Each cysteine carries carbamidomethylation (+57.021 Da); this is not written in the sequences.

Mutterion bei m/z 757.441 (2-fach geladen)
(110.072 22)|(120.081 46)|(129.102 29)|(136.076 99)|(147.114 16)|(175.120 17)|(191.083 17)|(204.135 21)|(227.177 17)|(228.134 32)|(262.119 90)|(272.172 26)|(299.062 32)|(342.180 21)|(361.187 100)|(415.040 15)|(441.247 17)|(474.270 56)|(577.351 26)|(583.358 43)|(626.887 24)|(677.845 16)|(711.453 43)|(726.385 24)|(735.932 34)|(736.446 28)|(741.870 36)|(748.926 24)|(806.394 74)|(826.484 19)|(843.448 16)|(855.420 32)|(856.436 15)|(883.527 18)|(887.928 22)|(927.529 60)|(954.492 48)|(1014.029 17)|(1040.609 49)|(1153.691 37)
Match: [Carbamyl]-FAVLLTDKPTIPR
Confidence: firm, 99%
Mods: carbamylation on the N-terminus; Chemical formula: C70H116N18O19; Calculated monoisotopic mass: 1512.8664 Da; Taxon: Homo sapiens; Measured neutral mass: 1512.867 Da; Stretches of unproven order: P9-I11
Interpreted peaks:
120.081: F immonium
175.120: y1
191.083: b1
227.177: LL internal
262.119: b2
272.172: y2
361.187: b3
474.270: b4
577.351: y10(2+)
583.358: y5
626.887: y11(2+)
711.453: y6
748.926: prec-NH3(2+)
826.484: y7
927.529: y8
1040.609: y9
1153.691: y10

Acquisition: organism=Homo sapiens. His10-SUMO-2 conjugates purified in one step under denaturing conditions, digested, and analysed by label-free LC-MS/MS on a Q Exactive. Sample conditions: strain: U2OS; treatment: hydroxyurea; time: 2 h; extract: His10-SUMO-2 conjugate purification (denaturing). Proteolysis: trypsin. The peptide ions were fragmented by HCD.